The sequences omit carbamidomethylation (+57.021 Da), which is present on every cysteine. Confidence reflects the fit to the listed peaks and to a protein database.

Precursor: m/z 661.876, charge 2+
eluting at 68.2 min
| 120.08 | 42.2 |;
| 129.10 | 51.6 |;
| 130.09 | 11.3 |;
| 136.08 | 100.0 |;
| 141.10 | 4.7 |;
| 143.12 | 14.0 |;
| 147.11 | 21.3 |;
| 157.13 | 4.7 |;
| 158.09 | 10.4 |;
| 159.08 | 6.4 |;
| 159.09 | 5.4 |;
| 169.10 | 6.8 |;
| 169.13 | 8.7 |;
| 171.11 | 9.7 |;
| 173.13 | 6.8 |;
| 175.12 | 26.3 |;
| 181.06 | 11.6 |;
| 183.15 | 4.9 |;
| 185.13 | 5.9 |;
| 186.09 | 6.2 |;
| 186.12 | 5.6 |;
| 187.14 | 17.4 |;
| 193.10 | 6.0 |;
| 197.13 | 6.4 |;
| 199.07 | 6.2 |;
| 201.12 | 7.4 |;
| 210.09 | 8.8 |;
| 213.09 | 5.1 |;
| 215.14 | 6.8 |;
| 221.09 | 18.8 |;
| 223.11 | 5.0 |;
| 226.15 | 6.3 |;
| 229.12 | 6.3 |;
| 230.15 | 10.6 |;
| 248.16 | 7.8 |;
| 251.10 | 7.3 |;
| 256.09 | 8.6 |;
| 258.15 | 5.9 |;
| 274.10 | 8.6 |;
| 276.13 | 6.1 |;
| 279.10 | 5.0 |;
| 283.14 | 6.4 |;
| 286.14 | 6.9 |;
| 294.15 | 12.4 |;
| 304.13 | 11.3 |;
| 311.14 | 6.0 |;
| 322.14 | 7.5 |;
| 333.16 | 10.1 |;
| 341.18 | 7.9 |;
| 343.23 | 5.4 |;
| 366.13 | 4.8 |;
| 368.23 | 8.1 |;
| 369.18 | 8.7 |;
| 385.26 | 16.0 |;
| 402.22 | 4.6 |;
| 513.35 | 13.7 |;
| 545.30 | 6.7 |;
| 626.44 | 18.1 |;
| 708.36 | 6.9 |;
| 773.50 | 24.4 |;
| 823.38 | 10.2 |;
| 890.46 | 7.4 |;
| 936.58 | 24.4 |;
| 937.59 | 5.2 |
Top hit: ESGLYFLKPLR
Posterior probability: 0.99
Elemental formula: C63H99N15O16
Theoretical neutral mass: 1321.7394 Da
Cleavages seen: 6 of 10
Observed mass: 1321.737 Da
Peak identities: [(120.08, "immonium F"), (136.08, "immonium Y"), (143.12, "GL-CO internal"), (158.09, "y1-NH3"), (171.11, "GL internal"), (175.12, "y1"), (199.07, "b2-H2O"), (226.15, "KP internal"), (256.09, "b3-H2O"), (258.15, "SGL internal"), (283.14, "YF-CO internal"), (311.14, "YF internal"), (368.23, "y3-NH3"), (369.18, "b4-H2O"), (385.26, "y3"), (513.35, "y4"), (626.44, "y5"), (773.50, "y6"), (936.58, "y7")]

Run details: The digest was prepared with trypsin. The measurements used Q Exactive as the mass spectrometer and HCD for fragmentation.